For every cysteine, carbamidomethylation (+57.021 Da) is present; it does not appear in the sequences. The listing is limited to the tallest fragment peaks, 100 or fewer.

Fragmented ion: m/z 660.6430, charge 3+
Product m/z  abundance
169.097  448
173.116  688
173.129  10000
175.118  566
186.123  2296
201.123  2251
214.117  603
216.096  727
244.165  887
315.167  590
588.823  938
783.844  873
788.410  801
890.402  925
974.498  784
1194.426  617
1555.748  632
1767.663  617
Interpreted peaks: 244.165 y2, 788.410 y7, 974.498 y8, 783.844 y14^2, 890.402 y16^2, 201.123 b2, 315.167 b3, 173.129 a2, 186.123 VN-CO internal, 214.117 VN internal
Hits:
1. TVNVEGGM[+15.9949]MAWEGETKPK - 45%
2. TVNVEGGMM[+15.9949]AWEGETKPK - 40%
These differ only in where the modification sits.
From protein: Putative sulfurtransferase YtwF (ytwF, O32072)

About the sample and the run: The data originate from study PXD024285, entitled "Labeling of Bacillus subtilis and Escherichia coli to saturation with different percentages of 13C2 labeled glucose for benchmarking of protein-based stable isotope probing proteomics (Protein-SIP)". The study covers Escherichia coli and Bacillus subtilis subsp. subtilis 6051-HGW. Conditions of this sample: strain: ATCC 6051; material: cells; medium: Bacillus minimal medium with glucose; treatment: glucose-2-13C labeling; dose: 0% 13C2 glucose (natural abundance). Enzyme: trypsin. How were the spectra acquired? On Q Exactive Plus, using HCD.